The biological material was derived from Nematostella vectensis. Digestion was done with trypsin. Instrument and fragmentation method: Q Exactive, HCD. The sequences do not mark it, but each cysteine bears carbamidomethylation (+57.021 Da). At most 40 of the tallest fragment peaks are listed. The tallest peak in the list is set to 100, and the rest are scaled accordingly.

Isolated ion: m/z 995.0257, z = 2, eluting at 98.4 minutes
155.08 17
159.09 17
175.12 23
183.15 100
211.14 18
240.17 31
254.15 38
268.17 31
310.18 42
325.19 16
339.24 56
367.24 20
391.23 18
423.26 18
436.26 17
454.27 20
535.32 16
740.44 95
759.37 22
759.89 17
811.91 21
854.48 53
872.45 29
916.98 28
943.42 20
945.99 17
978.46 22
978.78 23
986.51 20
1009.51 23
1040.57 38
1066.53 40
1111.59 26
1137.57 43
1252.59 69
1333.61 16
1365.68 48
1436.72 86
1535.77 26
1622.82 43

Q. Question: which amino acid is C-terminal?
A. K = lysine.

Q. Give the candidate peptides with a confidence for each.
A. {"VGPISVAIDAGHSSFQLYK": "very high, 99%"}

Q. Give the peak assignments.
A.
310.18  y2
423.26  y3
872.45  y7
1009.51  y8
1066.53  y9
1137.57  y10
1252.59  y11
1365.68  y12
1436.72  y13
1535.77  y14
1622.82  y15
811.91  y15++
916.98  y17++
254.15  b3
367.24  b4
454.27  b5
759.89  y14-NH3++
436.26  b5-H2O
535.32  b6-H2O
339.24  a4
986.51  precursor-NH3++
155.08  internal GP
183.15  internal PI-CO
211.14  internal PI
268.17  internal GPI

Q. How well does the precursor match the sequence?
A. Since the calculated m/z is 995.0256, the error works out to +0.1 ppm.

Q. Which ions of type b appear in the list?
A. b3, b4 and b5.

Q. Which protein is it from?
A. Cathepsin L (NEMVEDRAFT_v1g180651, A7RPY5), residues 238 to 256.